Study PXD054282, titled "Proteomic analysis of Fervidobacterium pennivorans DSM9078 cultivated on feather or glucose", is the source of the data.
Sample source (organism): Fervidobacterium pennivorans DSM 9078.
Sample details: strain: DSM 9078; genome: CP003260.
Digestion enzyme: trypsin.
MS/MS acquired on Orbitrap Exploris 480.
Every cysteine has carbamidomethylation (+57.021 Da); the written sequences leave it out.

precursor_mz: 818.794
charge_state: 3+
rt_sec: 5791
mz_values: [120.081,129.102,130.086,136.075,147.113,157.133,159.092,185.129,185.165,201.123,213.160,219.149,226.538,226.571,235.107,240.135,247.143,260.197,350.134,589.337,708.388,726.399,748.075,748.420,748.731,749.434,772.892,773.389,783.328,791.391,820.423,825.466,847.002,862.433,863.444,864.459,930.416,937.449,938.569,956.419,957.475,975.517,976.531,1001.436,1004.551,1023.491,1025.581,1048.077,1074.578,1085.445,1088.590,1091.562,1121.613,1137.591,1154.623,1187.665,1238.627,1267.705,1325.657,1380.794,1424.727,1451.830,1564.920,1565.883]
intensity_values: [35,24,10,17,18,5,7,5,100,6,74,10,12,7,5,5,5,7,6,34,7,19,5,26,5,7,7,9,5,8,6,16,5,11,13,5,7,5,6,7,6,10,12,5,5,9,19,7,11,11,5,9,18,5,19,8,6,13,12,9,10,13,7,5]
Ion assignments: {"a2": 185.165, "b2": 213.160, "F immonium": 120.081, "y5": 589.337, "y1-H2O": 129.102, "y9": 1025.581, "y6": 726.399, "y10": 1154.623, "y20++": 1121.613, "y1": 147.113, "y7": 825.466, "y11": 1267.705, "y13": 1451.830, "b10": 1074.578, "int. VF-CO": 219.149, "y1-NH3": 130.086, "y12": 1380.794, "b11": 1187.665, "y2": 260.197, "y19++": 1048.077, "y14": 1564.920, "y6-H2O": 708.388, "int. SI": 201.123, "int. FSD": 350.134, "int. VF": 247.143, "y15++": 847.002, "y18++": 1004.551, "int. LA-CO": 157.133, "int. LA": 185.129, "int. FS": 235.107, "y20+++": 748.075, "y10-NH3": 1137.591}
Potential peptides:
- IVFSDAEKLALLESIVHPTMLK (prob. 99%)
Formula: C113H188N26O32S; Theoretical neutral mass: 2453.3604 Da; Share of listed intensity explained: 66%; Backbone bonds with an ion: 15 of 21; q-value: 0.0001; Neutral mass: 2453.360 Da; Order taken from the database: I1-V2, D5-E7, S14-I15, P18-M20